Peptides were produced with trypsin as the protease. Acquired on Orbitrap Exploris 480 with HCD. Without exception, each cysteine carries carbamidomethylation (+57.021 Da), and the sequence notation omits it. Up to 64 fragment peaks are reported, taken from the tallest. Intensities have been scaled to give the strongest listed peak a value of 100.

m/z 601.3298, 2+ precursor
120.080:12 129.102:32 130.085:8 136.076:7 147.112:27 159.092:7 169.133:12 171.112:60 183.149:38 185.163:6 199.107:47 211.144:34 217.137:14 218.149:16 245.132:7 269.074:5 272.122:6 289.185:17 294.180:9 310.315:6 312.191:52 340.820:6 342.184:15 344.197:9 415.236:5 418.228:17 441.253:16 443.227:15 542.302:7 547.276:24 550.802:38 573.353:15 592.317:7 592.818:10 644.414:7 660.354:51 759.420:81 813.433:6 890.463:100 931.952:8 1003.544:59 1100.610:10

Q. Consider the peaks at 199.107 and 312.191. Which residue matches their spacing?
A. The match is leucine or isoleucine (L/I): gap 113.084, residue mass 113.084.

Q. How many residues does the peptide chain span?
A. 11 residues long.

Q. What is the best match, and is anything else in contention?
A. TPLMVLEEAAK
Match confidence: 0.99

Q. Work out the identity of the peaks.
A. 147.112 = y1; 218.149 = y2; 289.185 = y3; 418.228 = y4; 547.276 = y5; 660.354 = y6; 759.420 = y7; 890.463 = y8; 1003.544 = y9; 1100.610 = y10; 550.802 = y10^2+; 199.107 = b2; 312.191 = b3; 443.227 = b4; 542.302 = b5; 129.102 = y1-H2O; 130.085 = y1-NH3; 294.180 = b3-H2O; 171.112 = a2; 415.236 = a4; 592.317 = prec-H2O^2+; 592.818 = prec-NH3^2+; 183.149 = int PL-CO; 211.144 = int PL; 217.137 = int LM-CO; 245.132 = int LM; 272.122 = int EAA; 342.184 = int PLM; 344.197 = int LMV; 441.253 = int PLMV